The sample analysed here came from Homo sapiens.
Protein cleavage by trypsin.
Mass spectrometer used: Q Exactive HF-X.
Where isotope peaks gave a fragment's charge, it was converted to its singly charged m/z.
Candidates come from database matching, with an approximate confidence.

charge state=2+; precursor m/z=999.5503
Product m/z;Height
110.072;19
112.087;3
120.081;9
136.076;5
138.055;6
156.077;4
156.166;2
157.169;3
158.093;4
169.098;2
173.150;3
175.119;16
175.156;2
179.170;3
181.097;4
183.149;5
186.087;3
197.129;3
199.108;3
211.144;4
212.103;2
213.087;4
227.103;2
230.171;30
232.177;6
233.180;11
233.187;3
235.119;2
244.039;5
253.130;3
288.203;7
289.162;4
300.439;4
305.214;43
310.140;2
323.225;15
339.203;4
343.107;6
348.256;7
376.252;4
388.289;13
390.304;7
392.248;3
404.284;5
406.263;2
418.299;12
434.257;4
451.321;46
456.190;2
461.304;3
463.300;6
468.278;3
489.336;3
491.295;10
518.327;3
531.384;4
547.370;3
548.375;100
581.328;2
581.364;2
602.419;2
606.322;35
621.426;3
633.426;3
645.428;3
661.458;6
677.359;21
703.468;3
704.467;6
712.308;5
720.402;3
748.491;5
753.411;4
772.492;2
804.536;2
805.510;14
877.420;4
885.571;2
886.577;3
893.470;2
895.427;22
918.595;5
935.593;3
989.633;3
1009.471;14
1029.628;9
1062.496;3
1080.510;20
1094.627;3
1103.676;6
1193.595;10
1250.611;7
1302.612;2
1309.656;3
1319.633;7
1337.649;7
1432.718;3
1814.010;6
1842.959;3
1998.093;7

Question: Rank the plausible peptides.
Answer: (tmtpro)-WDAW(diox)NALGSLPK(tmtpro) (90%)

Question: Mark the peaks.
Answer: 158.09 internal-NA-CO | 183.15 internal-LP-CO | 186.09 internal-NA | 211.14 internal-LP | 305.21 whole tag | 451.32 y1 | 463.30 a1 | 491.30 b1 | 548.38 y2 | 606.32 b2 | 661.46 y3 | 677.36 b3 | 748.49 y4 | 805.51 y5 | 877.42 b4-H2O | 895.43 b4 | 918.60 y6 | 989.63 y7 | 1009.47 b5 | 1062.50 b6-H2O | 1080.51 b6 | 1103.68 y8 | 1193.60 b7 | 1250.61 b8 | 1309.66 a9 | 1319.63 b9-H2O | 1337.65 b9 | 1432.72 b10-H2O | 1998.09 parent

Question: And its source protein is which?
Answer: Enoyl-CoA delta isomerase 2 (ECI2, O75521), residues 93 to 104.

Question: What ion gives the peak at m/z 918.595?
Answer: What appears at m/z 918.595 is y6, namely the last 6 residues (LGSLPK), charge 1+.

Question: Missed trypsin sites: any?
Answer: None.